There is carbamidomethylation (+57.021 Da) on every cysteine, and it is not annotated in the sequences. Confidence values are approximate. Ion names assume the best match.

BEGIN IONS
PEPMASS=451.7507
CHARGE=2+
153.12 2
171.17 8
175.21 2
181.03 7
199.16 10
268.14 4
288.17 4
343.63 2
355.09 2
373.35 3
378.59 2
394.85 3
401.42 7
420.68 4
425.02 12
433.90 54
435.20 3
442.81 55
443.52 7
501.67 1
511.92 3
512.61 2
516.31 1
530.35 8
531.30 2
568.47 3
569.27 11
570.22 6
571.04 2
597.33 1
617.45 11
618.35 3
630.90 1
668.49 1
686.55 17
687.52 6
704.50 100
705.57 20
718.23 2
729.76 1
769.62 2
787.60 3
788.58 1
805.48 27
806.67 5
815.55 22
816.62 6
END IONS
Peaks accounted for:
171.17	a2
175.21	y1
181.03	b2-18
199.16	b2
268.14	b3-18
288.17	y2
373.35	b4
401.42	y3
442.81	prec-18^2
530.35	y4
531.30	y4 iso1
597.33	b6-18
617.45	y5
618.35	y5 iso1
704.50	y6
705.57	y6 iso1
787.60	y7-18
788.58	y7-18 iso1
805.48	y7
806.67	y7 iso1
Ranked matches:
1) PTSSELLR - 0.99
Modified residues: none
Elemental formula: C38H67N11O14
Intensity explained: 61%
Bonds covered: 7 of 7
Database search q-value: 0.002
Source protein: Protein FAM83B (FAM83B, Q5T0W9)
Neutral mass: 901.487 Da
Order taken from the database: none

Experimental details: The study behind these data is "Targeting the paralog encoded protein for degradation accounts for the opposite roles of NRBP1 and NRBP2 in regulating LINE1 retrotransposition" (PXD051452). Origin (species): Homo sapiens. Sample details: strain: MCF-7; material: cells; extract: immunoprecipitate, in-gel trypsin digest. Proteins were digested with trypsin. The fragment scans are low resolution (about ±0.5 m/z).